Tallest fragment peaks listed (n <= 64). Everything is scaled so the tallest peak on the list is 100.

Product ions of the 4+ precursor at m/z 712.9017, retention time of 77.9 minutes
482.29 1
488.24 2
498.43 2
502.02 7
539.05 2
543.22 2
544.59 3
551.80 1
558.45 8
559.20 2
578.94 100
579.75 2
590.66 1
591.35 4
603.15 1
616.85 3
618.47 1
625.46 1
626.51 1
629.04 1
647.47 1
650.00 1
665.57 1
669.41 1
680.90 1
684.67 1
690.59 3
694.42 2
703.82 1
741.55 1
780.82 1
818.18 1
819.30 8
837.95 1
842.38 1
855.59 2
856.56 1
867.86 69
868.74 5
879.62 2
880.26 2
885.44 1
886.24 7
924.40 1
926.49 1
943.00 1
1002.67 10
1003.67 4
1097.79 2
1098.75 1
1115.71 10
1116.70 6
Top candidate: LVLATGGENFIPPIPGTDLHGVFSIRK (90%)
Mods: none | Bond coverage: 3 of 26 | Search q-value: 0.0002 | Precursor neutral mass: 2847.578 Da
Ions assigned: 558.45 -> b11 2+, 578.94 -> y16 3+, 819.30 -> y15 2+, 867.86 -> y16 2+, 1002.67 -> b10, 1003.67 -> b10 M+1, 1115.71 -> b11, 1116.70 -> b11 M+1

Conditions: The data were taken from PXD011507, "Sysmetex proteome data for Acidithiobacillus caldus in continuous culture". Sample origin: Acidithiobacillus caldus. Experimental condition: strain: DSM 8584; genome: GCF_000175575.2; setting: axenic continuous culture, 38 °C; medium: Mackintosh basal salt medium with 5 mM potassium tetrathionate, pH 2.0. Digested with trypsin. Note that the data were acquired on LTQ Orbitrap Elite with CID fragmentation. Low-resolution MS/MS; allow 0.5 m/z on fragment masses.